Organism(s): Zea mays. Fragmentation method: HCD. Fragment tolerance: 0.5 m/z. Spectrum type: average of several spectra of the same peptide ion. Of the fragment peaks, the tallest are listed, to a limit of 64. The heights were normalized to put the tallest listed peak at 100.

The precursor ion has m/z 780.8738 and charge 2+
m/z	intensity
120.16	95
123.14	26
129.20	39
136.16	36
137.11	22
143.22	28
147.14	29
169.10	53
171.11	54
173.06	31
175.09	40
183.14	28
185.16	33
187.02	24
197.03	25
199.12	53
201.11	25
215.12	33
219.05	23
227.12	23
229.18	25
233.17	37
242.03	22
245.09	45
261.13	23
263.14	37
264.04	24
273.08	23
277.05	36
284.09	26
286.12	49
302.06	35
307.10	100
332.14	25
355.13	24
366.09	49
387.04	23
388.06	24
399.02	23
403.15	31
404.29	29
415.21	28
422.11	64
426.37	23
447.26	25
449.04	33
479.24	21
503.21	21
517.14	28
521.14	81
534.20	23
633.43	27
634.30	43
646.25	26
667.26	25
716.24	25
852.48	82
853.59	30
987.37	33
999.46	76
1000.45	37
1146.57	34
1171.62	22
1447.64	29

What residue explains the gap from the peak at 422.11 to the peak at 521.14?
Here the gap is 99.03, a match for valine (V) with its residue mass of 99.07.

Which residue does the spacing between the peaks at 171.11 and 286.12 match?
The interval measures 115.01 and matches aspartate (D), residue mass 115.03.

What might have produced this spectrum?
{"IGDEFFAFIVDC(+57.02)K": "99%"}

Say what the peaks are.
{"120.16": "imm F", "143.22": "a2", "147.14": "y1", "171.11": "b2", "286.12": "b3", "307.10": "y2", "415.21": "b4", "422.11": "y3", "503.21": "y4-H2O", "521.14": "y4", "534.20": "a5", "634.30": "y5", "852.48": "y7", "853.59": "y7 isotope", "999.46": "y8", "1000.45": "y8 isotope", "1146.57": "y9", "1447.64": "y12"}

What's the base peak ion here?
The signal at m/z 307.10 corresponds to y2, namely the last 2 residues (CK), charge 1+.

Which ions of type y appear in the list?
y1, y2, y3, y4, y5, y7, y8, y9 and y12.

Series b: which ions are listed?
b2, b3 and b4.

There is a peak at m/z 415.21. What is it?
m/z 415.21 is identified as b4, representing the first 4 residues (IGDE), charge 1+.